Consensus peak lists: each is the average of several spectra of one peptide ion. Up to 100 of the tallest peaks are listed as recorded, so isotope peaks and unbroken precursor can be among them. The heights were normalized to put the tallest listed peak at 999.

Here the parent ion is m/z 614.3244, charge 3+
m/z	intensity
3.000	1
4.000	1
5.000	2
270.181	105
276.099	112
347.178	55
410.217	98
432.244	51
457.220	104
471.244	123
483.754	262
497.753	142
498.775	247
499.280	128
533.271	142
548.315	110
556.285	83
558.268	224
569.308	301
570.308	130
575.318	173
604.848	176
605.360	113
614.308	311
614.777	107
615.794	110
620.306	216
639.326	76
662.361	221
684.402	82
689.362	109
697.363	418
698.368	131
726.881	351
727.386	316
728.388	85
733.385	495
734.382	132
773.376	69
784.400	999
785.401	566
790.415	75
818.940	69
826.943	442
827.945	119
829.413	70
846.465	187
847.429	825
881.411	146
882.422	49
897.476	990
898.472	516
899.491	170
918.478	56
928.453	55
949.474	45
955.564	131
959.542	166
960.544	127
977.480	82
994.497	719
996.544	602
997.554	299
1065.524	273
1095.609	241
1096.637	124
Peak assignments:
432.24: y4
569.31: y5
697.36: y7
784.40: y8
897.48: y9
996.54: y10
498.78: y10^2
1095.61: y11
548.32: y11^2
604.85: y12^2
662.36: y13^2
726.88: y14^2
826.94: y16^2
276.10: b3
614.31: precursor^3
457.22: int(EDLV)
471.24: int(LEDL)
499.28: y10^2+i
570.31: y5+i
605.36: y12^2+i
698.37: y7+i
727.39: y14^2+i
785.40: y8+i
898.47: y9+i
997.55: y10+i
Best candidate: GMSLEDLVVLSGAHTVGR (confidence 99%)
PTMs: none | Elemental formula: C78H133N23O26S | Intensity explained: 56% | Backbone bonds with an ion: 12 of 17 | From protein: Peroxidase 2 (PER2, Q9FEQ8) | Position in protein: 192-209 | Organism: Zea mays

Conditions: Sample origin: Zea mays. Peptide fragmentation: CID.